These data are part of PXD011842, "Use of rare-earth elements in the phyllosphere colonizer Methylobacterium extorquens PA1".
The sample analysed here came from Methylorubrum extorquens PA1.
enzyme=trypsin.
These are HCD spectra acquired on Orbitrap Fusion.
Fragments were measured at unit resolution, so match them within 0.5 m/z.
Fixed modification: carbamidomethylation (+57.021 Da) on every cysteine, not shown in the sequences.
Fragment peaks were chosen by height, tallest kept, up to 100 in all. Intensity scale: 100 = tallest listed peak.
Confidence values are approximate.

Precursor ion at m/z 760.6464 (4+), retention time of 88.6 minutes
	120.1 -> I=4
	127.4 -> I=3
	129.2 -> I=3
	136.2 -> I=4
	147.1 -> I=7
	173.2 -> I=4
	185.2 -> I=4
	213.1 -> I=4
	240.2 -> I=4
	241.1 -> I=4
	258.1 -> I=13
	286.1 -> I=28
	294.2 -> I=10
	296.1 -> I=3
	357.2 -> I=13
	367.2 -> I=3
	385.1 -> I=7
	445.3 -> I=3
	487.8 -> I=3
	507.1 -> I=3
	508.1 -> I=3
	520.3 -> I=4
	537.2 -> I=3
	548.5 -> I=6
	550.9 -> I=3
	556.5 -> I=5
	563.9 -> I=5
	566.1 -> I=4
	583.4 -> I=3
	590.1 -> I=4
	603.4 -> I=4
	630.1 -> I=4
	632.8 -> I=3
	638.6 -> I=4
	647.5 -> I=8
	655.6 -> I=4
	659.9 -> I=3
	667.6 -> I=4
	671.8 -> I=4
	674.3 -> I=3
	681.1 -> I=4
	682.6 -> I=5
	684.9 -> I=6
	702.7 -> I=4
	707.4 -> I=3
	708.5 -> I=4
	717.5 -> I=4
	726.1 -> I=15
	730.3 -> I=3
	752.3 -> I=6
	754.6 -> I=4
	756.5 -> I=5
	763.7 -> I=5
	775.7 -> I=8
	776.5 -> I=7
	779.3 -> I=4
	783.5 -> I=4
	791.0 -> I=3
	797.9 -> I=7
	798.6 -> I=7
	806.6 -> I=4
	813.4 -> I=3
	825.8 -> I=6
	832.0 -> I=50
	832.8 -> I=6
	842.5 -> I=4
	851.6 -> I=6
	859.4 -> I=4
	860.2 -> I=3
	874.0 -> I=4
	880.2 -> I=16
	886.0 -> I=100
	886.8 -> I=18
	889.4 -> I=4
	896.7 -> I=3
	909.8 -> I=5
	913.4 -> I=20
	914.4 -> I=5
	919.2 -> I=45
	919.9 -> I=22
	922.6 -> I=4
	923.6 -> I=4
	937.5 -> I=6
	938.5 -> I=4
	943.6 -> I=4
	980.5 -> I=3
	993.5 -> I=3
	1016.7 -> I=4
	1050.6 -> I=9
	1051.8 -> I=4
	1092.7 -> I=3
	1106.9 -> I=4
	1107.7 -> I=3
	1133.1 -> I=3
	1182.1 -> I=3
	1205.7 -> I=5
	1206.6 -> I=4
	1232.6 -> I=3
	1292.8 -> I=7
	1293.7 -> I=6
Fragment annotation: y1 +K at 147.1, y2 +F at 294.2, y6 at 707.4, y8 +DD at 937.5, y9 +L at 1050.6, y11 +NK at 1292.8, y13++ +SA at 726.1, y15++ +LV at 832.0, y24+++ at 886.0, y25+++ +V at 919.2, b2 +N[Deamidated]G at 173.2, b3 +I at 286.1, b4 +V at 385.1, b4-H2O at 367.2, a3 at 258.1, a4 at 357.2, y24-H2O+++ or y24-NH3+++ at 880.2, imm F at 120.1, imm Y at 136.2, y8 isotope at 938.5, y9 isotope at 1051.8, y11 isotope at 1293.7
First choice: N[Deamidated]GIVYTLDRTDGALVSANKLDDTVNVFK
Certainty: 99%
PTMs: deamidation on N1
Elemental formula: C133H215N35O46
Explained intensity: 49%
Bond coverage: 11 of 27